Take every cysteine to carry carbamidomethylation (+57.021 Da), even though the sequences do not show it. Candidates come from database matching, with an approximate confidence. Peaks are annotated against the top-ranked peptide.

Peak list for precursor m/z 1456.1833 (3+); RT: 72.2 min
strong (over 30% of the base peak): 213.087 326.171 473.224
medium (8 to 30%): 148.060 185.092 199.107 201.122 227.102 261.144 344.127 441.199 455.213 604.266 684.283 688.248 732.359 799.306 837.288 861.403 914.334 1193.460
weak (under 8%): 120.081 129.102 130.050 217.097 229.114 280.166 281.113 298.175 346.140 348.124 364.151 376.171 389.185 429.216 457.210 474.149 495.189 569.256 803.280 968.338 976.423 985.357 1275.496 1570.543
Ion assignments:
y1 +E: 148.06
y2 +L: 261.14
y3 +D: 376.17
y4 +P: 473.22
y5 +M: 604.27
y6 +K: 732.36
y7 +E: 861.40
y8 +D: 976.42
b3 +FSE: 364.15
b4 +M: 495.19
b8: 985.36
y1-H2O: 130.05
y4-H2O: 455.21
y11-H3PO4: 1275.50
b2-H2O: 217.10
b3-H2O: 346.14
b7-NH3: 837.29
b8-NH3: 968.34
int PD-CO: 185.09
int PE-CO: 199.11
int PD: 213.09
int PE: 227.10
int DLP: 326.17
int MPD: 344.13
int SEM: 348.12
int EKM: 389.19
int PEVD: 441.20
int MPDL: 457.21
int PEVDGA: 569.26
immonium F: 120.08
Best match: FSEMMNNMGGDEDVDLPEVDGADDDS(ph)QDS(ph)DDEKMPDLE
Estimated confidence: 90%
Alternatives: -
PTMs: phosphorylation on S26 and phosphorylation on S29 | Formula: C167H254N42O83P2S4 | Theoretical neutral mass: 4365.5304 Da | Precursor mass error: -0.5 ppm | Share of listed intensity explained: 81% | Cleavages seen: 11 of 37 | Protein match: Prostaglandin E synthase 3 (PTGES3, Q15185) | Residues: 123-160 | Organism: Homo sapiens | Order taken from the database: F1-E3, M5-M8, G9-D30

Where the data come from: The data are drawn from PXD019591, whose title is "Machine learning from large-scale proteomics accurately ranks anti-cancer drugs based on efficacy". The sample analysed here came from Homo sapiens. Recorded for this sample: material: cancer cell line. The digest was prepared with trypsin. The spectra were recorded on Q Exactive Plus.